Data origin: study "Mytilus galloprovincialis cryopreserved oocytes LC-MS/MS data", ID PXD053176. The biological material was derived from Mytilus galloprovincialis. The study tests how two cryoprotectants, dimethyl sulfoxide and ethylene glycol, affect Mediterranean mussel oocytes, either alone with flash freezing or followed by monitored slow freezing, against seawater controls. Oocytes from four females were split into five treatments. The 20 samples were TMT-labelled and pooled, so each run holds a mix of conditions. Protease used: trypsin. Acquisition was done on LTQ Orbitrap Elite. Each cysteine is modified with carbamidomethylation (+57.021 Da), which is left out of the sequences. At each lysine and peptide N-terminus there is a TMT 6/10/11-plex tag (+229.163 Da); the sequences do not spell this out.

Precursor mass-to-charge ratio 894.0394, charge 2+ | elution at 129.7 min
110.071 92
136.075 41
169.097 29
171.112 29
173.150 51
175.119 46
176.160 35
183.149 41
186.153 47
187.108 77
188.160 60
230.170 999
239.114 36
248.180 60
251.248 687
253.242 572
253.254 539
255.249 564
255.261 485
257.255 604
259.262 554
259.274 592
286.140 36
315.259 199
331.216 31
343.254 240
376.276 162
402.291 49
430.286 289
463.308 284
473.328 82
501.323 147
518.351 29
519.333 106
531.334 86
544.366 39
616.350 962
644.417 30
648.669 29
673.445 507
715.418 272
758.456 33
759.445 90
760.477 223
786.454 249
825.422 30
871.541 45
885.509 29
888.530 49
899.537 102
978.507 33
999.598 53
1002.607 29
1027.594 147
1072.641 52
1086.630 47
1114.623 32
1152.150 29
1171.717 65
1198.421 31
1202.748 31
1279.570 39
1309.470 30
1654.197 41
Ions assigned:
376.276 y1 +K
463.308 y2 +S
673.445 y4 +PI
760.477 y5 +S
888.530 y6 +Q
1171.717 y9 +VAL
343.254 b1 +L
430.286 b2 +S
501.323 b3 +A
616.350 b4 +N[Deamidated]
715.418 b5 +V
786.454 b6 +A
899.537 b7 +L
1027.594 b8 +Q
1114.623 b9 +S
315.259 a1
402.291 a2
473.328 a3
758.456 a6
871.541 a7
999.598 a8
1086.630 a9
286.140 int AN[Deamidated]V
230.170 intact tag
Top hit: LSAN[Deamidated]VALQSPISK
Assignment confidence: very high, 99%
PTMs: deamidation on N4
Elemental formula: C74[13C]8H141N17[15N]2O24
Calculated monoisotopic mass: 1786.0606 Da
Intensity explained: 47%
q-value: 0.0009
Measured neutral mass: 1786.064 Da